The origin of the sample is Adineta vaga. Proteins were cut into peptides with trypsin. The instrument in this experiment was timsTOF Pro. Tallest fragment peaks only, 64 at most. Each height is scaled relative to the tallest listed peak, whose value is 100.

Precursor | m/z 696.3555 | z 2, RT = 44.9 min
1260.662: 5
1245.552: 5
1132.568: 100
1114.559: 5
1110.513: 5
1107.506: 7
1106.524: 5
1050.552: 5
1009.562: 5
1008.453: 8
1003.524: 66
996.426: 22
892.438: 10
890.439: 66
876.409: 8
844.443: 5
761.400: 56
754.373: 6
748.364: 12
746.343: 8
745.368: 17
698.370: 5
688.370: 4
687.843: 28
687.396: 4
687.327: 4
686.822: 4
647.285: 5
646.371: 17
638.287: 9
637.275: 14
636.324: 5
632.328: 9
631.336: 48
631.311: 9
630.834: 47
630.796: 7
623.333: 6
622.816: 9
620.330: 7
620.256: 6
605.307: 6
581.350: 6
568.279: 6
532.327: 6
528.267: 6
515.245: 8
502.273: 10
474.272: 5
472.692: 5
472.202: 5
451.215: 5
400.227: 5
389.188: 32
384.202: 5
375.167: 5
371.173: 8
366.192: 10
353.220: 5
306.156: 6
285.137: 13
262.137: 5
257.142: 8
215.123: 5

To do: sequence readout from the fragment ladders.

The 2+ precursor at m/z 696.3555 corresponds to a neutral mass of 1390.696 Da.

y ions in order from the C-terminus, measured from water plus a proton (19.018):
y2 306.156: +287.138 = possibly M + R, or T + W
y4 532.327: +226.171 = a mass that would fit L/I + L/I
y5 646.371: +114.044 = N
y6 761.400: +115.029 = D
y7 890.439: +129.039 = E
y8 1003.524: +113.085 = L/I
y9 1132.568: +129.044 = E
y10 1260.662: +128.094 = K
Last y ion to MH+: 131.04 = M

b series, reading in from the N-terminus, initial value a proton (1.007):
b ion 389.188: +388.181 = a gap, left open
b ion 502.273: +113.085 = L/I
b ion 631.311: +129.038 = E
b ion 746.343: +115.032 = D

What the steps support is MKELEDN[226.171 Da][287.138 Da]; they leave the rest open. Leu and Ile weigh the same, so both are written L.

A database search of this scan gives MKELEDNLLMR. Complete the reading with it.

Gap 226.171 -> LL (226.168)
Gap 287.138 -> MR (287.142)
Total: 1390.695 Da calculated, 1390.696 Da from the precursor.

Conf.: firm, 99%
Fragment ions: 306.156 y2, 532.327 y4, 646.371 y5, 761.400 y6, 890.439 y7, 1003.524 y8, 1132.568 y9, 1260.662 y10, 630.834 y10++, 389.188 b3, 502.273 b4, 631.311 b5, 746.343 b6, 1114.559 y9-H2O, 371.173 b3-H2O, 474.272 a4, 687.843 precursor-NH3++, 472.202 internal LEDN, 631.336 y10++ M+1
Likely interfering peptide: HFVMMPEAMAAR (2+, m/z 695.83): 285.137 b2, 384.202 b3, 515.245 b4, 745.368 y7, 876.409 y8